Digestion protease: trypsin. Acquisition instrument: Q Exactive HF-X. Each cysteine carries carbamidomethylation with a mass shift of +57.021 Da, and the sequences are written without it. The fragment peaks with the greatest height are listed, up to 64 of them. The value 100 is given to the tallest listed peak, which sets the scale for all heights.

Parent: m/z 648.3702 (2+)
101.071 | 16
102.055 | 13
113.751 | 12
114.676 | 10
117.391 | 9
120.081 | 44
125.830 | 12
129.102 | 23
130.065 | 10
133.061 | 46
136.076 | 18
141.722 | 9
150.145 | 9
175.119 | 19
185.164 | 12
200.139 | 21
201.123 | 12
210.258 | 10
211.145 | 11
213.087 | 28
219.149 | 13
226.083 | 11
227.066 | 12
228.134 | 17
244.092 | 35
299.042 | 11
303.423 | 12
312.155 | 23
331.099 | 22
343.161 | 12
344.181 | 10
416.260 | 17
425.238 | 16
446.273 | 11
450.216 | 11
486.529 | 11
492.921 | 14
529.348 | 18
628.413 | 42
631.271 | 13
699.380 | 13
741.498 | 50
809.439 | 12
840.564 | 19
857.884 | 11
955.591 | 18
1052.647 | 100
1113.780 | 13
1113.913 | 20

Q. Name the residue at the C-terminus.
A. It is arginine (R).

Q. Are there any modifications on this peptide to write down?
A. No reportable modification.

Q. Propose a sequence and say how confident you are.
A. DQPDVIVLGLAR
Reliability: 99%

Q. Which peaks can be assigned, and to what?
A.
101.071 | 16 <Imm-Q>
102.055 | 13 <?>
113.751 | 12 <?>
114.676 | 10 <?>
117.391 | 9 <?>
120.081 | 44 <?>
125.830 | 12 <?>
129.102 | 23 <?>
130.065 | 10 <?>
133.061 | 46 <?>
136.076 | 18 <?>
141.722 | 9 <?>
150.145 | 9 <?>
175.119 | 19 <y1>
185.164 | 12 <?>
200.139 | 21 <?>
201.123 | 12 <?>
210.258 | 10 <?>
211.145 | 11 <?>
213.087 | 28 <?>
219.149 | 13 <?>
226.083 | 11 <b2-H2O>
227.066 | 12 <b2-NH3>
228.134 | 17 <?>
244.092 | 35 <b2>
299.042 | 11 <?>
303.423 | 12 <?>
312.155 | 23 <int. PDV>
331.099 | 22 <?>
343.161 | 12 <?>
344.181 | 10 <?>
416.260 | 17 <y4>
425.238 | 16 <int. PDVI>
446.273 | 11 <?>
450.216 | 11 <?>
486.529 | 11 <?>
492.921 | 14 <?>
529.348 | 18 <y5>
628.413 | 42 <y6>
631.271 | 13 <?>
699.380 | 13 <?>
741.498 | 50 <y7>
809.439 | 12 <?>
840.564 | 19 <y8>
857.884 | 11 <?>
955.591 | 18 <y9>
1052.647 | 100 <y10>
1113.780 | 13 <?>
1113.913 | 20 <?>

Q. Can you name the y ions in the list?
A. y1, y4, y5, y6, y7, y8, y9 and y10.

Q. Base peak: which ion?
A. The ion y10 gives the peak at m/z 1052.647; it corresponds to the last 10 residues (PDVIVLGLAR), charge 1+.

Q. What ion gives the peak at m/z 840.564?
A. It is y8 at m/z 840.564: the last 8 residues (VIVLGLAR), charge 1+.